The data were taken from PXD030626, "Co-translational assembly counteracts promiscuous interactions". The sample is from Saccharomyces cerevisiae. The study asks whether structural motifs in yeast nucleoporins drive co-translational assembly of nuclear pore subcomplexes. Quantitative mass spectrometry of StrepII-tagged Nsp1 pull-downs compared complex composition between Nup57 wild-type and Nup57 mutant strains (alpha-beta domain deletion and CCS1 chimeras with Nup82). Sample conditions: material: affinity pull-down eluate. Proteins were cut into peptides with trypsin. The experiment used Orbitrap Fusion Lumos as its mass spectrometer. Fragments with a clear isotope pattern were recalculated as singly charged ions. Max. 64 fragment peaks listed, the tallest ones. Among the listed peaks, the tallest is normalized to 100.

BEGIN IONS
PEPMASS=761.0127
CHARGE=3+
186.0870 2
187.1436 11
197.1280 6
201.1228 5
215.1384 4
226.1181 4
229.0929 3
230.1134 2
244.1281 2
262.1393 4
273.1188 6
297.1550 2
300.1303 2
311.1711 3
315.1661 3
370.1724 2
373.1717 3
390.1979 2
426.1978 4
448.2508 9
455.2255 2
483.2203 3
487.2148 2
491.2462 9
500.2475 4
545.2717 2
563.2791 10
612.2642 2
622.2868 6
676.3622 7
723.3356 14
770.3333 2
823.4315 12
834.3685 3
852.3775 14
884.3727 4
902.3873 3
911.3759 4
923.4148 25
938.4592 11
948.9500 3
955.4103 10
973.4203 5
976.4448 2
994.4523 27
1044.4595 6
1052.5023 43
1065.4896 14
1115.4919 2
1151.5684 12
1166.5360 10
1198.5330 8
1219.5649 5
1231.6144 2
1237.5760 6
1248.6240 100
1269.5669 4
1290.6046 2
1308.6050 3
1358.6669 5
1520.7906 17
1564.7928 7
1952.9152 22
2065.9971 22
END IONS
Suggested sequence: SINNAEADSAAATAAAETMTQDK (0.99)
Matched intensity: 39%
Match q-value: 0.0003
From protein: Protein SLA2 (SLA2, P33338)
Residues: 547-569
Protein's organism: Saccharomyces cerevisiae
Observed mass: 2280.016 Da
What each peak is: b2+ 201.1228, internal SAA 230.1134, y2-H2O+ 244.1281, y2+ 262.1393, b3-H2O+ 297.1550, internal NNA 300.1303, b3+ 315.1661, y3-NH3+ 373.1717, y3+ 390.1979, b5-NH3+ 483.2203, y4+ 491.2462, b5+ 500.2475, b6-NH3+ 612.2642, y5+ 622.2868, y6+ 723.3356, y7-H2O+ 834.3685, y7+ 852.3775, b9-H2O+ 884.3727, b9+ 902.3873, y8+ 923.4148, b10-H2O+ 955.4103, b10+ 973.4203, y9-H2O+ 976.4448, y9+ 994.4523, b11+ 1044.4595, y10+ 1065.4896, b12+ 1115.4919, y11+ 1166.5360, b13-H2O+ 1198.5330, y12-H2O+ 1219.5649, y12+ 1237.5760, b14-H2O+ 1269.5669, y13-H2O+ 1290.6046, y13+ 1308.6050